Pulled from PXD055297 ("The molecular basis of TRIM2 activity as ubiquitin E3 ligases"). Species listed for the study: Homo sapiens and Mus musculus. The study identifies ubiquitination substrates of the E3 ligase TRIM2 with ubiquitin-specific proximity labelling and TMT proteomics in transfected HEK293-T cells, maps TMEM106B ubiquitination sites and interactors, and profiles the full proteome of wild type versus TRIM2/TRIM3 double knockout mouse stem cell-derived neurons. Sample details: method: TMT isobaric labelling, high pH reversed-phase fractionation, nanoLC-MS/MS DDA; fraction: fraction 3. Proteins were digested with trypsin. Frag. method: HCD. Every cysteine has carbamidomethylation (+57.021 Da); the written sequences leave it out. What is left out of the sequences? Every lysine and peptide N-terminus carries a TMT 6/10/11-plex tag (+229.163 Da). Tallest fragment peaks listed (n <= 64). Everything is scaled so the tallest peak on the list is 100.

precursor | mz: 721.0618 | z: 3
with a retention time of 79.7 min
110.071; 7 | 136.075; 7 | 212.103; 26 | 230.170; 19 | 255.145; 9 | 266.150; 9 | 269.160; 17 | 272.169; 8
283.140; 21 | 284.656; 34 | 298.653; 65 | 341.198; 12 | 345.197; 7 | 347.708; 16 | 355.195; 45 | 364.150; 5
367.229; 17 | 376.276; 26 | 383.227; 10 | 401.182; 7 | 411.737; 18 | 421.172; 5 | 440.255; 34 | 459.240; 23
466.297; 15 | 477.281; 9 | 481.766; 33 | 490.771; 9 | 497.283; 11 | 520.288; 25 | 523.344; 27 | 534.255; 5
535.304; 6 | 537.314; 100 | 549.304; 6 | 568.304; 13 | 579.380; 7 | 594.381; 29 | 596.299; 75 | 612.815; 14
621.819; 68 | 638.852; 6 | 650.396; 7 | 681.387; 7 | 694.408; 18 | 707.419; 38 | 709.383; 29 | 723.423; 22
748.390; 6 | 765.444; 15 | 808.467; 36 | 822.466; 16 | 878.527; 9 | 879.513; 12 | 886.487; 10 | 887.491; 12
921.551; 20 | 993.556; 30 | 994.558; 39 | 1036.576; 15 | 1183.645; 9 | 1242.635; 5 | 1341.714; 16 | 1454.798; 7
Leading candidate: HVLDALDPNAYEAFK (99%)
Theoretical neutral mass: 2160.1621 Da; Share of listed intensity explained: 25%; Measured neutral mass: 2160.164 Da; Stretches of unproven order: P8-A10
Fragment matches: 376.276 (y1); 523.344 (y2); 594.381 (y3); 723.423 (y4); 886.487 (y5); 367.229 (b1); 466.297 (b2); 579.380 (b3); 694.408 (b4); 347.708 (b4++); 765.444 (b5); 383.227 (b5++); 878.527 (b6); 993.556 (b7); 497.283 (b7++); 283.140 (int(PNA)); 364.150 (int(AYE)); 110.071 (imm H); 136.075 (imm Y); 230.170 (cleaved tag)
Likely interfering peptide: DNHLLGTFDLTGIPPAPR/3 at m/z 721.73, with 272.169 (y2); 459.240 (b2); 537.314 (y5); 596.299 (b3); 650.396 (y6); 707.419 (y7); 709.383 (b4); 808.467 (y8); 822.466 (b5); 921.551 (y9); 1036.576 (y10); 1183.645 (y11); 1242.635 (b9); 1341.714 (y13); 1454.798 (y14)